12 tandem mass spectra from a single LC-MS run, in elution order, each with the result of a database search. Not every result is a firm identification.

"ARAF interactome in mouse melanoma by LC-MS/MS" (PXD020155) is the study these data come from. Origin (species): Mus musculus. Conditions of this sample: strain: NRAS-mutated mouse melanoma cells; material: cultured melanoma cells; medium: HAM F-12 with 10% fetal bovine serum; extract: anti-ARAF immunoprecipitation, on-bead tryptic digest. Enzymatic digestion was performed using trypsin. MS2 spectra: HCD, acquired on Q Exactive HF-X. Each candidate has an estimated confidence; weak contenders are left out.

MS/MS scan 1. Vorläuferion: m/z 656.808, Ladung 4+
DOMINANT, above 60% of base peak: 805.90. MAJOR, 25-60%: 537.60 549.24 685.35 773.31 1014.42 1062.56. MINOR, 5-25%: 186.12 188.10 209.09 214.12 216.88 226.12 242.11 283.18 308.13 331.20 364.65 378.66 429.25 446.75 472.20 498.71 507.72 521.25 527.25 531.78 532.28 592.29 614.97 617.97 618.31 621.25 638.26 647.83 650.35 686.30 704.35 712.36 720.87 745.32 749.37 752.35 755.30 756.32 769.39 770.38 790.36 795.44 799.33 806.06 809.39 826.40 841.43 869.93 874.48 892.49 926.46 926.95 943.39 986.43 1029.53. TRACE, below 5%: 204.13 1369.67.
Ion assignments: 805.90 = y18++; 1062.56 = y12+; 773.31 = b8+; 537.60 = y18+++; 685.35 = y15++; 1014.42 = b11+; 549.24 = internal P(ox)GAP(ox)GH; 242.11 = internal P(ox)GA; 986.43 = a11+; 749.37 = y17++; 943.39 = b10+; 892.49 = y10+; 926.46 = y21++; 446.75 = y10++; 755.30 = b8-H2O+; 531.78 = y12++; 618.31 = y21+++ iso1; 686.30 = b7+; 874.48 = y10-H2O+; 795.44 = y9+; 617.97 = y21+++; 308.13 = internal P(ox)GH; 186.12 = y2-H2O+; 472.20 = b10++; 869.93 = y20++; 720.87 = y16++; 841.43 = y19++; 498.71 = b11-H2O++; 712.36 = y16-NH3++; 214.12 = y5-H2O++; 507.72 = b11++; 378.66 = b8-NH3++; 1369.67 = y15+; 204.13 = y2+
Candidate: GDRGENGSP(ox)GAP(ox)GAP(ox)GHP(ox)GPPGPVGPSGK
Match probability: 35%

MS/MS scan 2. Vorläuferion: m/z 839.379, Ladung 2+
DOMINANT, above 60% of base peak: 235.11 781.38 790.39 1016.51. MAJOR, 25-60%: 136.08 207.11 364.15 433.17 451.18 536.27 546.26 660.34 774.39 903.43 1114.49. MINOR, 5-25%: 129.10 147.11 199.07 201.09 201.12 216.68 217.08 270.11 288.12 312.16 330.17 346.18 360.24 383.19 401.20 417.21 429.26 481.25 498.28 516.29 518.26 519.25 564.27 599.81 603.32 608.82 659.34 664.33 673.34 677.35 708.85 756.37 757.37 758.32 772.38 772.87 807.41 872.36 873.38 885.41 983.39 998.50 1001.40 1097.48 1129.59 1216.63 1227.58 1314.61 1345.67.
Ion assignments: 790.39 = p-H3PO4++; 1016.51 = y10-H3PO4+; 235.11 = b2+; 903.43 = y9-H3PO4+; 774.39 = y8-H3PO4+; 207.11 = a2+; 433.17 = b4-H2O+; 1114.49 = y10+; 136.08 = immonium Y; 451.18 = b4+; 546.26 = b5-H2O+; 660.34 = y7-H3PO4+; 364.15 = b3+; 536.27 = a5+; 872.36 = y8+; 360.24 = y3+; 1001.40 = y9+; 1216.63 = y12-H3PO4+; 758.32 = y7+; 564.27 = b5+; 673.34 = y13-H3PO4++; 1129.59 = y11-H3PO4+; 983.39 = y9-H2O+; 312.16 = internal ESI-H2O; 288.12 = internal AES; 608.82 = y12-H3PO4++; 516.29 = y5-H3PO4+; 1345.67 = y13-H3PO4+; 217.08 = internal ES; 659.34 = b6-H2O+; 708.85 = y14-H3PO4++; 1314.61 = y12+; 201.09 = internal AE; 330.17 = internal ESI; 270.11 = internal AES-H2O; 677.35 = b6+; 129.10 = y1-H2O+; 199.07 = internal ES-H2O; 603.32 = y6-H3PO4+; 1227.58 = y11+; 429.26 = y4-H3PO4+; 147.11 = y1+; 201.12 = internal SI; 401.20 = internal AESI
Candidate: YAESILENGSSS(ph)GRK
Match probability: 90%
Runners-up: YAESILENGSS(ph)SGRK 5%
Positional isomers that this scan does not fully resolve.
Residues whose order the peaks leave open: Y1-A2, G9-S12, G13-R14

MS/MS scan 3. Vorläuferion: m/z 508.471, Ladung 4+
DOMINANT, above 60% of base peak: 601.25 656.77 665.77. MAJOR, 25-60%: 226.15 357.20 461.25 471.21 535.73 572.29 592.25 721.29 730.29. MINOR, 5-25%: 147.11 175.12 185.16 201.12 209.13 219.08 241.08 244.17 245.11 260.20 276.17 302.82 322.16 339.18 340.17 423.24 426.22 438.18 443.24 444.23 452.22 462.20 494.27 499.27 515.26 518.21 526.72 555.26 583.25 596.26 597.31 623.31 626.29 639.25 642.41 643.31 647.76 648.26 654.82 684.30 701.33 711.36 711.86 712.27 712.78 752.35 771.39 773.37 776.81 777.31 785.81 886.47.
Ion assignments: 601.25 = y10++; 656.77 = y11-H2O++; 665.77 = y11++; 535.73 = y9++; 730.29 = y12++; 721.29 = y12-H2O++; 226.15 = b2+; 572.29 = b5+; 357.20 = b3+; 592.25 = y10-H2O++; 339.18 = b3-H2O+; 444.23 = b4+; 526.72 = y9-H2O++; 701.33 = b6+; 785.81 = y13-NH3++; 643.31 = y6+; 209.13 = b2-NH3+; 426.22 = b4-H2O+; 596.26 = b15+++; 555.26 = b5-NH3+; 684.30 = b6-NH3+; 515.26 = y5+; 626.29 = y6-NH3+; 245.11 = y2+; 322.16 = y6++; 219.08 = internal MS; 340.17 = b3-NH3+
Candidate: KPMSQEEMEFIQRGGPE with a calcium ion in place of two protons (+37.947 Da) (unlocalised)
Match probability: 90%

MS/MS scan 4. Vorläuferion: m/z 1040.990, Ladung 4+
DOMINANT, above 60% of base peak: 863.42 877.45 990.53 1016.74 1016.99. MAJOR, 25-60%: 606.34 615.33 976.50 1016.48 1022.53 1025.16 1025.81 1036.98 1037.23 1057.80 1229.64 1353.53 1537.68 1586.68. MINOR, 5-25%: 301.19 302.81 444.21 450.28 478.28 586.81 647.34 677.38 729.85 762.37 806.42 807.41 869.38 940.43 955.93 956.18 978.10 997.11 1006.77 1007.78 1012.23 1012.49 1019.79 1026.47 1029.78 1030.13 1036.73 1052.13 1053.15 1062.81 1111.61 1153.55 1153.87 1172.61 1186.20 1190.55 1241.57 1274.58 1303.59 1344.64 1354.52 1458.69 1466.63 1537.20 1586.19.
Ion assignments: 990.53 = b10+; 1016.74 = p-H3PO4++++ iso1; 1016.99 = p-H3PO4++++ iso2; 877.45 = b9+; 863.42 = y7+; 1057.80 = y28+++; 1016.48 = p-H3PO4++++; 976.50 = y8+; 1537.68 = y27++; 1229.64 = y11+; 615.33 = y11++; 1036.98 = p-NH3++++ iso1; 1037.23 = p-NH3++++ iso2; 606.34 = b6+; 1586.68 = y28++ iso1; 1537.20 = y28-H3PO4++; 1466.63 = b27++; 1036.73 = p-NH3++++; 647.34 = y5+; 1172.61 = y10+; 478.28 = b5+; 677.38 = b7+; 806.42 = b8+; 586.81 = y10++; 762.37 = y6+; 978.10 = b27+++; 1458.69 = y13+; 729.85 = y13++; 450.28 = a5+; 1586.19 = y28++; 1190.55 = y21-NH3++; 997.11 = b28+++
Candidate: AVAVHQAEALPGPS(ph)LDQWHRSAGEDNDGPVLTDEQKSR
Match probability: 50%
Runners-up: AVAVHQAEALPGPSLDQWHRS(ph)AGEDNDGPVLTDEQKSR 30%
Positional isomers that this scan does not fully resolve.

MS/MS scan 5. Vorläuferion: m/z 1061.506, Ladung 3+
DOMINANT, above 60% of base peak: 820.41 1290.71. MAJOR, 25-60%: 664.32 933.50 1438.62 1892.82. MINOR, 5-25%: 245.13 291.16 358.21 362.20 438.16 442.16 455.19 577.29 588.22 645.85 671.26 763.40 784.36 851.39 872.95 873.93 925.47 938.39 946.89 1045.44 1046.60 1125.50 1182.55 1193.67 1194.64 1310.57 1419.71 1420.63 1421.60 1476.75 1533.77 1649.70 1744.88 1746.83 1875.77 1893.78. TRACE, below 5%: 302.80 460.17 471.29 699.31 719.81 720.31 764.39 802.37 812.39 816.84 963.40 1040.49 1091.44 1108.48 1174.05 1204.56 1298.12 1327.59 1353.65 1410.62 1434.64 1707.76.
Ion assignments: 820.41 = y10+; 1290.71 = y14+; 933.50 = y11+; 1438.62 = b13+; 664.32 = y8+; 1892.82 = b18+; 1046.60 = y12+; 577.29 = y7+; 455.19 = internal PNGGE; 358.21 = internal PFL; 245.13 = internal PF; 1744.88 = y19+; 872.95 = y19++; 763.40 = y9+; 645.85 = y14++; 1182.55 = y24-NH3++; 1310.57 = b12+; 938.39 = b18-NH3++; 946.89 = b18++; 1193.67 = y13+; 291.16 = y3+; 588.22 = b6+; 1875.77 = b18-NH3+; 1533.77 = y17+; 442.16 = b5-H2O+; 362.20 = y4+; 1421.60 = b13-NH3+; 1649.70 = b15+; 1125.50 = b21++; 1420.63 = b13-H2O+; 1045.44 = b10+; 1476.75 = y16+; 671.26 = b7-H2O+; 1298.12 = y26++; 802.37 = b8+; 460.17 = b5+; 1353.65 = y27-NH3++; 1410.62 = a13+; 471.29 = internal PFLI; 720.31 = b13++ iso1; 719.81 = b13++; 816.84 = b15-NH3++
Candidate: AGDSEQTLQN(deam)HQQPNGGEPFLIGVSGGTASGK
Match probability: 85%
Runners-up: AGDSEQTLQ(deam)NHQQPNGGEPFLIGVSGGTASGK 15%
Positional isomers that this scan does not fully resolve.
Residues whose order the peaks leave open: A1-E5, T7-L8, Q9-N10, H11-Q12, P14-N15, G17-E18, G26-T28, S30-K32

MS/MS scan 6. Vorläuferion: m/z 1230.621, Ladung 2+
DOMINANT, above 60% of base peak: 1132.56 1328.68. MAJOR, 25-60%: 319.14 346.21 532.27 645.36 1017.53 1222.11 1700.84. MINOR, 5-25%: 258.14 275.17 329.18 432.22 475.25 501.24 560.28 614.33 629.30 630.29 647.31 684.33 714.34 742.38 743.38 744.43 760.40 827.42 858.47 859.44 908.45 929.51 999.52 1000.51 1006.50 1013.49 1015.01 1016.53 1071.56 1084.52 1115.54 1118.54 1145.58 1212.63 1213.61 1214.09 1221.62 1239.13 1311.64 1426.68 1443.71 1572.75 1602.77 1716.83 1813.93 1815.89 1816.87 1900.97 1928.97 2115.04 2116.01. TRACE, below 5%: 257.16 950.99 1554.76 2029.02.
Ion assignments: no assignments
Candidate: unassigned

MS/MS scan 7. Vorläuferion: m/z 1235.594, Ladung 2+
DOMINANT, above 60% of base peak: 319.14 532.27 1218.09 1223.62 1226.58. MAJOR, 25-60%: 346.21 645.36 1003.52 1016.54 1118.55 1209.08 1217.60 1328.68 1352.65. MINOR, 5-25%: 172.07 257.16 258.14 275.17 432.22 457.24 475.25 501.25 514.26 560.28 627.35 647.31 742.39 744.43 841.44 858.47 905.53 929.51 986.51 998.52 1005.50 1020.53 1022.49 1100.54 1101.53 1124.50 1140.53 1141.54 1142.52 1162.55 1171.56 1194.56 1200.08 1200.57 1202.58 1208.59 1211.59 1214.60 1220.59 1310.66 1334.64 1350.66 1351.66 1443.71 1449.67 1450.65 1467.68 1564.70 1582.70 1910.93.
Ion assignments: 1226.58 = p-H2O++; 532.27 = y5+; 319.14 = b3+; 1328.68 = y13+; 645.36 = y6+; 346.21 = y3+; 1003.52 = b9+; 1016.54 = y10+; 858.47 = y8+; 744.43 = y7+; 841.44 = y8-NH3+; 1142.52 = b10+; 432.22 = b4+; 1162.55 = b22++; 998.52 = y10-H2O+; 929.51 = y9+; 514.26 = y5-H2O+; 475.25 = y4+; 1467.68 = y14+; 457.24 = y4-H2O+; 258.14 = y2-NH3+; 172.07 = b2+; 275.17 = y2+; 742.39 = b7-H2O+; 257.16 = y2-H2O+; 560.28 = b5+; 627.35 = y6-H2O+; 1582.70 = y15+; 1214.60 = y12-NH3+; 647.31 = b6+; 986.51 = b9-NH3+; 1450.65 = y14-NH3+; 1124.50 = b10-H2O+; 1310.66 = y13-H2O+; 1449.67 = y14-H2O+
Candidate: NGFIQSLKDDPSQSANVLGEAQK plus an aluminium ion in place of three protons (+23.958 Da), site not determined
Match probability: 90%

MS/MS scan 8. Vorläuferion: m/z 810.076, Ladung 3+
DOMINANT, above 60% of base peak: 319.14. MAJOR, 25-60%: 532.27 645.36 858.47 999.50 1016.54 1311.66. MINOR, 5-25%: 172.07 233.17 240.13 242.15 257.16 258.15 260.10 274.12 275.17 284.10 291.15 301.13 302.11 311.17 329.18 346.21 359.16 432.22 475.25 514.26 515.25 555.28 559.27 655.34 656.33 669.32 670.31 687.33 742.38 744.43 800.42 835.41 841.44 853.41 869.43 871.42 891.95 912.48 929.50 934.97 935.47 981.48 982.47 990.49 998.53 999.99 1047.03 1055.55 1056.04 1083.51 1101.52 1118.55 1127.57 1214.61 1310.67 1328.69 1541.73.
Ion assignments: 319.14 = b3+; 532.27 = y5+; 645.36 = y6+; 999.50 = y10-NH3+; 1016.54 = y10+; 858.47 = y8+; 172.07 = b2+; 346.21 = y3+; 929.50 = y9+; 744.43 = y7+; 1118.55 = b10+; 990.49 = y19-NH3++; 301.13 = b3-H2O+; 1127.57 = y11-NH3+; 935.47 = y18++ iso1; 1101.52 = b10-NH3+; 302.11 = b3-NH3+; 1310.67 = y13+; 258.15 = y2-NH3+; 432.22 = b4+; 275.17 = y2+; 291.15 = a3+; 934.97 = y18++; 242.15 = internal IQ; 359.16 = internal KDD; 475.25 = y4+; 841.44 = y8-NH3+; 257.16 = y2-H2O+; 329.18 = y3-NH3+; 1214.61 = p++; 1055.55 = y20++; 998.53 = y10-H2O+; 912.48 = y9-NH3+; 514.26 = y5-H2O+; 1047.03 = y20-NH3++; 515.25 = y5-NH3+
Candidate: NGFIQSLKDDPS(-h2o)QSANVLGEAQK
Match probability: 60%
Runners-up: NGFIQSLKD(-h2o)DPSQSANVLGEAQK 10%; NGFIQSLKDD(-h2o)PSQSANVLGEAQK 10%; NGFIQS(-h2o)LKDDPSQSANVLGEAQK 5%
Positional isomers that this scan does not fully resolve.

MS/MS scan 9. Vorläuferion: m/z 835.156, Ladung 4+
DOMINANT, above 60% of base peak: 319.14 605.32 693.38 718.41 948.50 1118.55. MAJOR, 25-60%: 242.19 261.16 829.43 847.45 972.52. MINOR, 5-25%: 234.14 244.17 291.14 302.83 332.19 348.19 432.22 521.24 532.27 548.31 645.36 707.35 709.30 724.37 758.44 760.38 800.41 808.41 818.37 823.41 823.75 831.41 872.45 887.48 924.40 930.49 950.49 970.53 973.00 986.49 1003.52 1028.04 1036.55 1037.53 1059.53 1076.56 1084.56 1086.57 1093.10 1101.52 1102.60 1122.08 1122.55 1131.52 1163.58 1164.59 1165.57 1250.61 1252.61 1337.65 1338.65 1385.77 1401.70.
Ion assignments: 319.14 = b3+; 1118.55 = b10+; 872.45 = y8+; 432.22 = b4+; 1337.65 = y25-NH3++; 1101.52 = b10-NH3+; 244.17 = y2+; 1003.52 = b9+; 986.49 = b19++; 291.14 = a3+
Candidate: NGFIQSLKDDPSQSANVLGEAQKLNDSQAPK and a calcium ion in place of two protons (+37.947 Da), position not fixed by the fragments
Match probability: 40%

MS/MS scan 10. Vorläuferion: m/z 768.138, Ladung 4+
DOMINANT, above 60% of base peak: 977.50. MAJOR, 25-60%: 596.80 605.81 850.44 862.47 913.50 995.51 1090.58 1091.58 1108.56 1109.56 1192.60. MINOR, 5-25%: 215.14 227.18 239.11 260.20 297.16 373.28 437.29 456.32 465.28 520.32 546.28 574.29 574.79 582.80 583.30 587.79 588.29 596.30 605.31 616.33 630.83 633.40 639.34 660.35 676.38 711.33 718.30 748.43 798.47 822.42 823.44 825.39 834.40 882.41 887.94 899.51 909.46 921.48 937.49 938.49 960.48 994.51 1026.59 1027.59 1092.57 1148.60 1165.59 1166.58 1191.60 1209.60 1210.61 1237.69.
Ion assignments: 850.44 = y8+; 639.34 = y12-H2O++; 822.42 = b14++; 921.48 = y9+; 1148.60 = y11+; 616.33 = y6+; 887.94 = b15++
Candidate: LKNRHS(ph)LEISSALNMFNIAPHGPDISK
Match probability: 25%
Runners-up: LKNRHSLEIS(ph)SALNMFNIAPHGPDISK 10%; LKNRHSLEISS(ph)ALNMFNIAPHGPDISK 10%
Positional isomers that this scan does not fully resolve.

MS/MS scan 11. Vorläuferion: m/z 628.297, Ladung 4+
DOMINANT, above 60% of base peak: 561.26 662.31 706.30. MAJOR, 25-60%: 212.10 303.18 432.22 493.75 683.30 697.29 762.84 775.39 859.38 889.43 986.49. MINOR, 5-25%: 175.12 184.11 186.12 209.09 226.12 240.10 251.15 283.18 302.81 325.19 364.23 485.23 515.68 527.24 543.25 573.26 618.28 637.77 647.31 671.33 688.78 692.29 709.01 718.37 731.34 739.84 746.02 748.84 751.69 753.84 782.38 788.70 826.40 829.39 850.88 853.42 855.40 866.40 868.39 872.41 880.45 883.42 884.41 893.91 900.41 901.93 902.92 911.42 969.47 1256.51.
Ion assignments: 662.31 = y5+; 561.26 = y4+; 706.30 = b11++; 697.29 = b11-H2O++; 775.39 = y6+; 859.38 = b14-H2O++; 889.43 = y7+; 303.18 = y2+; 212.10 = internal PN; 762.84 = b12++; 432.22 = y3+; 493.75 = y8++; 986.49 = y8+; 753.84 = b12-H2O++; 240.10 = b2-H2O+; 868.39 = b14++; 709.01 = y17+++; 543.25 = y4-H2O+; 751.69 = y18+++; 175.12 = y1+; 969.47 = y8-NH3+; 485.23 = y8-NH3++; 325.19 = internal LPN; 184.11 = internal PN-CO; 364.23 = internal ILH; 251.15 = internal LH; 872.41 = y7-NH3+; 647.31 = y15+++
Candidate: EQQNAFYEILHLPNLTEEQR, carrying a potassium ion in place of a proton (+37.956 Da) at an undetermined site
Match probability: 90%

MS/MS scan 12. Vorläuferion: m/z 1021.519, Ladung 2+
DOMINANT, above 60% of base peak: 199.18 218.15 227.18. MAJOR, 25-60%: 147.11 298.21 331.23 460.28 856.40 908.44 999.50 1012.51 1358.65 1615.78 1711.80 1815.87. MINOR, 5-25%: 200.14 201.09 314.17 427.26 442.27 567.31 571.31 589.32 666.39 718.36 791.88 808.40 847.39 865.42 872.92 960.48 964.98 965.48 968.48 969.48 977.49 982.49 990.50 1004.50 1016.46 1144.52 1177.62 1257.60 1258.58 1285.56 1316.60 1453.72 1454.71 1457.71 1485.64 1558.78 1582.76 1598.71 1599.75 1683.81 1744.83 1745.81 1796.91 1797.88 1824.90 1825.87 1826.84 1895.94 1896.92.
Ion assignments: 218.15 = y2+; 199.18 = a2+; 227.18 = b2+; 1711.80 = b15+; 908.44 = y16++; 147.11 = y1+; 331.23 = y3+; 1358.65 = y11+; 298.21 = b3+; 1615.78 = y14+; 460.28 = y4+; 1815.87 = y16+; 1012.51 = p-H2O++; 589.32 = y5+; 1824.90 = b16+; 1457.71 = y12+; 200.14 = y2-H2O+; 1257.60 = y10+; 865.42 = y7+; 1895.94 = b17+; 1582.76 = b14+; 1144.52 = y9+; 1453.72 = b13+; 808.40 = y14++; 1797.88 = y16-H2O+; 965.48 = y17++ iso1; 872.92 = y15++; 1177.62 = b11+; 442.27 = y4-H2O+; 718.36 = y6+; 571.31 = y5-H2O+; 201.09 = internal AE; 427.26 = b4+; 1683.81 = a15+; 1744.83 = y15+; 567.31 = b6-H2O+; 1016.46 = y8+; 1558.78 = y13+; 964.98 = y17++; 666.39 = b7-H2O+; 314.17 = internal IAE
Candidate: LIAEGTVTLQEFEEEIAK with a sodium ion in place of a proton (+21.982 Da); the site is not settled
Match probability: 90%